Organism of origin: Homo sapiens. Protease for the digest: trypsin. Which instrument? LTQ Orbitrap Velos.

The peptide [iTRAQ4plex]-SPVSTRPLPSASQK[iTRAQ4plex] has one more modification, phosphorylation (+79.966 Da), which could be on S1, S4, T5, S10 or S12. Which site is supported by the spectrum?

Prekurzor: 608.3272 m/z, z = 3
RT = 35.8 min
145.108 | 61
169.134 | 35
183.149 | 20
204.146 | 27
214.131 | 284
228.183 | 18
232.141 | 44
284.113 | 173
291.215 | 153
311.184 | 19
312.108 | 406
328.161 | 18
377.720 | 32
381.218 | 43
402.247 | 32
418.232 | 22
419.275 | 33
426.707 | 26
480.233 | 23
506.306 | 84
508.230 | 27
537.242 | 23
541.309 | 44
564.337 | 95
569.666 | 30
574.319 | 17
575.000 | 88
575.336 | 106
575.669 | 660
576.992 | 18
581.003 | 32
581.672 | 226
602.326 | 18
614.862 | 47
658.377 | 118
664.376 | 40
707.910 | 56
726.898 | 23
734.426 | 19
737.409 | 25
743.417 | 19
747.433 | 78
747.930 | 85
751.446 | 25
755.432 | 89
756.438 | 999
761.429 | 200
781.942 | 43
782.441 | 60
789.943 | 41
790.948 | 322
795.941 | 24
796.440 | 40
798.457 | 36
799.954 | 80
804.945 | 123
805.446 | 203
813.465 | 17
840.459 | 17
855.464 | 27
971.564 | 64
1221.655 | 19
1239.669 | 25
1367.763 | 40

Checked against b1 at 312.108, y11 2+ at 658.377 and y13 2+ at 756.438: S1 fits, no fit for S4. b1 at 312.108, y11 2+ at 658.377 and y13 2+ at 756.438 will fit S1 but will not fit T5. Modification at S1 explains b1 at 312.108, y13 2+ at 756.438 and y6 at 761.429; modification at S10 does not. Site assignment: S1 ([iTRAQ4plex]-S[Phospho]PVSTRPLPSASQK[iTRAQ4plex]).

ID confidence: 99%
What each peak is: 145.108 = cleaved tag; 284.113 = a1; 291.215 = y1; 311.184 = b2-H3PO4; 312.108 = b1; 377.720 = b6-H3PO4 2+; 381.218 = y6 2+; 402.247 = y2-NH3; 419.275 = y2; 426.707 = b6 2+; 480.233 = a3; 506.306 = y3; 508.230 = b3; 541.309 = internal PVSTR; 564.337 = y9 2+; 575.669 = precursor-H3PO4 3+; 602.326 = precursor-H2O 3+; 614.862 = y10 2+; 658.377 = y11 2+; 664.376 = y5; 707.910 = y12 2+; 743.417 = y6-H2O; 747.433 = y13-H2O 2+; 747.930 = y13-NH3 2+; 756.438 = y13 2+; 761.429 = y6; 971.564 = y8